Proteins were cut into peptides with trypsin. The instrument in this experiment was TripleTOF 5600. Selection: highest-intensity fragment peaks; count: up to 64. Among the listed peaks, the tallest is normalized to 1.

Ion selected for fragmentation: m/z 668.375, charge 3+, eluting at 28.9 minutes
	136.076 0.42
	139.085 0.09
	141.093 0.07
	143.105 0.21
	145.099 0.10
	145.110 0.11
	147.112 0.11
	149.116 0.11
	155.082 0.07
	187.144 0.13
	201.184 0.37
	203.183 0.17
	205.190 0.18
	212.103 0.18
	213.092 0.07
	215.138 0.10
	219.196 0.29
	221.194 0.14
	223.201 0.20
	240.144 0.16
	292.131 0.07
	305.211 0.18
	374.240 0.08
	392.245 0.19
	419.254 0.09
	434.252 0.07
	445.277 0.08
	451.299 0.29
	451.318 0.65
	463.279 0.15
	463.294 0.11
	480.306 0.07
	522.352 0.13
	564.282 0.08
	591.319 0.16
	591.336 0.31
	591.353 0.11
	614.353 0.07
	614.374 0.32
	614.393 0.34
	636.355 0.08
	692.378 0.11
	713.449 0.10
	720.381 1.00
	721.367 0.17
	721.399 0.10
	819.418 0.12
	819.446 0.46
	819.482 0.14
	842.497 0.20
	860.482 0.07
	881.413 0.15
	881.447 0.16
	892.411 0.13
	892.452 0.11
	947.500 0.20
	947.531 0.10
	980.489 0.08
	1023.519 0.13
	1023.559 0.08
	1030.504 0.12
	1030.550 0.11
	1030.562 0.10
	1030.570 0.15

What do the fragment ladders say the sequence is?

The precursor is at m/z 668.375, its charge is 3+, and its neutral mass is 2002.103 Da.

Here is the y series, read from the C-terminus and starting from water plus a proton (19.018):
y1 451.318: +432.300 = K(+304.21)
y2 614.374: +163.056 = Y
y3 713.449: +99.075 = V
y4 842.497: +129.048 = E
Last y ion to MH+: 1160.61 = a gap, left open

The b series goes from the N-terminus, and its starting value is a proton (1.007):
b1 392.245: +391.238 = S with the terminal +304.21
b2 463.279: +71.034 = A
b3 591.336: +128.057 = Q
b4 720.381: +129.045 = E
b5 819.446: +99.065 = V
b6 947.500: +128.054 = Q

Joining the ladders at b 947.500 and y 842.497: 214.12 = a gap consistent with L/I + T

These steps get as far as (+304.21)-SAQEVQ[214.12 Da]EVYK(+304.21), leaving the gaps open.

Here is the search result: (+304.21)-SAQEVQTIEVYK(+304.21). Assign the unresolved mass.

- TI: calculated 214.132, observed 214.12
The peptide's calculated mass is 2002.120 Da.

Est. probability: 0.99
Peak annotations:
- 720.38: b4
- 451.32: y1
- 819.45: b5
- 136.08: immonium Y
- 614.37: y2
- 591.34: b3
- 842.50: y4
- 947.50: b6
- 392.25: b1
- 305.21: tag ion
- 463.28: b2
- 1030.55: b7-H2O
- 713.45: y3
- 445.28: b2-H2O